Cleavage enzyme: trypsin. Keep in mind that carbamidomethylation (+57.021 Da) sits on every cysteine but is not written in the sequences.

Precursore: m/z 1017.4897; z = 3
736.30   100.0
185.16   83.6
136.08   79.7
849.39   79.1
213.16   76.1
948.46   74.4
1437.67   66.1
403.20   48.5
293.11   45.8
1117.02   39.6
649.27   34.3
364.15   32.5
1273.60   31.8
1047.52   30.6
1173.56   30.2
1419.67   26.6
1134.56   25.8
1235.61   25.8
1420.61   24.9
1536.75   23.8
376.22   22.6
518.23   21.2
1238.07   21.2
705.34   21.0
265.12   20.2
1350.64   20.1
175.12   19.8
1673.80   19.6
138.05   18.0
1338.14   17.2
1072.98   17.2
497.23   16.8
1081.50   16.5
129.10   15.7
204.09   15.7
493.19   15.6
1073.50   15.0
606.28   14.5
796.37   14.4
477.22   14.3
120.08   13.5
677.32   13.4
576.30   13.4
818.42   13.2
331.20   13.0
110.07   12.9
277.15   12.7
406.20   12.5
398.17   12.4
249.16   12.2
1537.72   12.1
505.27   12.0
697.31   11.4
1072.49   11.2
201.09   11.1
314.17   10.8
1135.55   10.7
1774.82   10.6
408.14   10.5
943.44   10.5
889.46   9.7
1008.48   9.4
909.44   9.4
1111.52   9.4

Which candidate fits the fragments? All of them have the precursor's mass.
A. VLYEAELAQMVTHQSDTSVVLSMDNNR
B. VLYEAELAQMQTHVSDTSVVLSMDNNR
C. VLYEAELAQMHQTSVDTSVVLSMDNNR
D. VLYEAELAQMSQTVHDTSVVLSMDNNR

Candidate B. Series b and y, matched ions: 26 for A, 29 for B, 26 for C and 25 for D.

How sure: confident
Fragment assignments: {"110.07": "H immonium", "136.08": "Y immonium", "175.12": "y1", "185.16": "a2", "201.09": "EA internal", "213.16": "b2", "249.16": "LY-28 internal", "265.12": "YE-28 internal", "277.15": "LY internal", "293.11": "YE internal", "314.17": "AEL internal", "364.15": "YEA internal", "376.22": "b3", "403.20": "y3", "406.20": "LYE internal", "493.19": "YEAE internal", "505.27": "b4", "518.23": "y4", "576.30": "b5", "649.27": "y5", "705.34": "b6", "736.30": "y6", "818.42": "b7", "849.39": "y7", "889.46": "b8", "943.44": "y17-17^2", "948.46": "y8", "1008.48": "y18-18^2", "1047.52": "y9", "1072.49": "y19-18^2", "1072.98": "y19-17^2", "1081.50": "y19^2", "1117.02": "y20^2", "1134.56": "y10", "1173.56": "y21^2", "1235.61": "y11", "1238.07": "y22^2", "1273.60": "y23^2", "1338.14": "y24^2", "1350.64": "y12", "1419.67": "y25^2", "1420.61": "y13-17", "1437.67": "y13", "1536.75": "y14", "1673.80": "y15", "1774.82": "y16"}